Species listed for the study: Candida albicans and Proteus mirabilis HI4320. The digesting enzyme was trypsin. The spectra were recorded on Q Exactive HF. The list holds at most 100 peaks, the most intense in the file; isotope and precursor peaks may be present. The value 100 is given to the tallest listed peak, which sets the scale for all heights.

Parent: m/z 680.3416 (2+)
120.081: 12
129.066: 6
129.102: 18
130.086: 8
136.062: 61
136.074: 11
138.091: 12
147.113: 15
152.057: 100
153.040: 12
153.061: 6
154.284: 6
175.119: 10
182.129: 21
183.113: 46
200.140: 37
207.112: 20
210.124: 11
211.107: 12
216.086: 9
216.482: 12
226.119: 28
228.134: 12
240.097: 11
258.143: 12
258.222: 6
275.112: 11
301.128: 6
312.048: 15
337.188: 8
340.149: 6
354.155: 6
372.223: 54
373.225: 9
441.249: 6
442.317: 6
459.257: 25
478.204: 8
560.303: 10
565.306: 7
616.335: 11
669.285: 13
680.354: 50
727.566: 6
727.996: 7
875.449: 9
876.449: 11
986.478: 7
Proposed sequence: QVEQSDLTSPQK
Probability: 99%
Calculated monoisotopic mass: 1358.6678 Da
Error: +0.6 ppm
Intensity explained: 33%
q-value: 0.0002
Protein match: Permease (PMI3466, B4F2N3)
Protein positions: 206-217
Protein's organism: Proteus mirabilis
Measured neutral mass: 1358.669 Da
Order not fixed by the main ion series: Q1-V2, E3-Q4, S5-L7, P10-Q11
Fragment matches: y1-H2O (129.102) | y1-NH3 (130.086) | y1 (147.113) | a2 (200.140) | b2-H2O (210.124) | b2-NH3 (211.107) | b2 (228.134) | y2-NH3 (258.143) | b3-NH3 (340.149) | y3 (372.223) | y3 13C (373.225) | y4-H2O (441.249) | y4 (459.257) | y5 (560.303) | b6-H2O (669.285) | y8 (875.449) | y9-NH3 (986.478)